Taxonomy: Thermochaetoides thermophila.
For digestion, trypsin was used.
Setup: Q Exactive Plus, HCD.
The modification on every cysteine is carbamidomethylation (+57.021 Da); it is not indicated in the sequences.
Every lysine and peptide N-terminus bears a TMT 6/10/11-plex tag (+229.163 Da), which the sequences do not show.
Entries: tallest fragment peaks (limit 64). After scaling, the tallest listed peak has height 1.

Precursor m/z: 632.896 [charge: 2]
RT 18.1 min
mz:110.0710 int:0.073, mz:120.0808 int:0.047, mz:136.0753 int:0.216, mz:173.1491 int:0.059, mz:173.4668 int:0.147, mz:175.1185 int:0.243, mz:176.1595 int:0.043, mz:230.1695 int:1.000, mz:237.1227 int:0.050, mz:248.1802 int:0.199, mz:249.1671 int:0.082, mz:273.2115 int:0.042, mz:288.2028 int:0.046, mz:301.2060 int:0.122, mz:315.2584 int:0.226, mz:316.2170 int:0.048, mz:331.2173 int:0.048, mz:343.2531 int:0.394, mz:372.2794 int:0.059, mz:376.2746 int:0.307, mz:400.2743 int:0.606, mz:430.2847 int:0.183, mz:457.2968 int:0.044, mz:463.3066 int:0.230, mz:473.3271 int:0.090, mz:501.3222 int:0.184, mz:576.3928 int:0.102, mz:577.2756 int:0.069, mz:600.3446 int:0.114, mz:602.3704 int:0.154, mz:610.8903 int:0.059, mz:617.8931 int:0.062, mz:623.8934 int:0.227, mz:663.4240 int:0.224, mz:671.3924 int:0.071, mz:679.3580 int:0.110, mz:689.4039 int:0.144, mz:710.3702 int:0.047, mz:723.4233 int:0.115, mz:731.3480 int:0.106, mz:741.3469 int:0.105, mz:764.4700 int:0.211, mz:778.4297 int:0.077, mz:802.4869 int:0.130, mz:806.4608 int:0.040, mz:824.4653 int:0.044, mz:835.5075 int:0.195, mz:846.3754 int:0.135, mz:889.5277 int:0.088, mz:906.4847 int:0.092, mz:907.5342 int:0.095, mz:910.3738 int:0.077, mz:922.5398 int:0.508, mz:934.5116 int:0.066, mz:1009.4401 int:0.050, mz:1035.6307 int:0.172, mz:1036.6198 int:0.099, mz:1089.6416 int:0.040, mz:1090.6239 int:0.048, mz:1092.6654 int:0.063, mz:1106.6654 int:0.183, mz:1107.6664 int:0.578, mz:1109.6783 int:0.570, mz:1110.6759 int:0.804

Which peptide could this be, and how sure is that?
{"LSATSLSK": "99%"}

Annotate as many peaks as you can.
230.17 [cleaved tag] | 315.26 [a1] | 343.25 [b1] | 376.27 [y1] | 430.28 [b2] | 463.31 [y2] | 473.33 [a3] | 501.32 [b3] | 576.39 [y3] | 602.37 [b4] | 623.89 [prec-H2O^2+] | 663.42 [y4] | 671.39 [b5-H2O] | 689.40 [b5] | 764.47 [y5] | 802.49 [b6] | 835.51 [y6] | 922.54 [y7]
Probably mixed in: TGGSFVQIAR [z=2] - 175.12 [y1] | 679.36 [b5] | 778.43 [b6] | 906.48 [b7] | 934.51 [y9]